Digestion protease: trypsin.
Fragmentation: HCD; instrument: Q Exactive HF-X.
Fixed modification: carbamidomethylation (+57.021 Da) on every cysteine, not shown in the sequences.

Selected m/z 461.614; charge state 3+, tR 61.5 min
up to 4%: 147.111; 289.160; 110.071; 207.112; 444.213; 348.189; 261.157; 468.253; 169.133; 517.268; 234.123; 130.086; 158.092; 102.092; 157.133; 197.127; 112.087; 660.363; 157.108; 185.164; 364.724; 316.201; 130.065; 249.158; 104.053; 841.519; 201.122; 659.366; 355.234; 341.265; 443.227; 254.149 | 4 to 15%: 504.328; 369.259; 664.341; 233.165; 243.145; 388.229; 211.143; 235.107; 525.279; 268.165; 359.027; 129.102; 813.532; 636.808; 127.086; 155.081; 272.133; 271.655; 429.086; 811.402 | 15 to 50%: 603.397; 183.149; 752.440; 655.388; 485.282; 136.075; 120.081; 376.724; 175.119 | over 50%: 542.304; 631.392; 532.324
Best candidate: RLVYVPIGPVNR
How sure: high
Chemical formula: C64H107N19O15
Calculated monoisotopic mass: 1381.8194 Da
Share of listed intensity explained: 81%
Backbone bonds with an ion: 9 of 11
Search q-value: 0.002
Neutral mass: 1381.820 Da
Specificity: one end was not made by the enzyme
Residues whose order the peaks leave open: R1-V3
Interpreted peaks: imm(R-NH3) 112.09, b2-NH3 2+ 127.09, imm(Y) 136.08, internal-GP 155.08, y1-H2O 157.11, y1-NH3 158.09, internal-VP-CO 169.13, y1 175.12, internal-PI-CO 183.15, internal-VP 197.13, internal-PI 211.14, y4 2+ 243.15, internal-GPV 254.15, internal-PIG 268.17, y5 2+ 271.66, y2-NH3 272.13, y2 289.16, b5 2+ 316.20, a3 341.27, b6 2+ 364.72, b3 369.26, y7 2+ 376.72, y3 388.23, y4-NH3 468.25, y4 485.28, a4 504.33, y5-NH3 525.28, b4 532.32, y5 542.30, a5 603.40, b5 631.39, y6 655.39, y7 752.44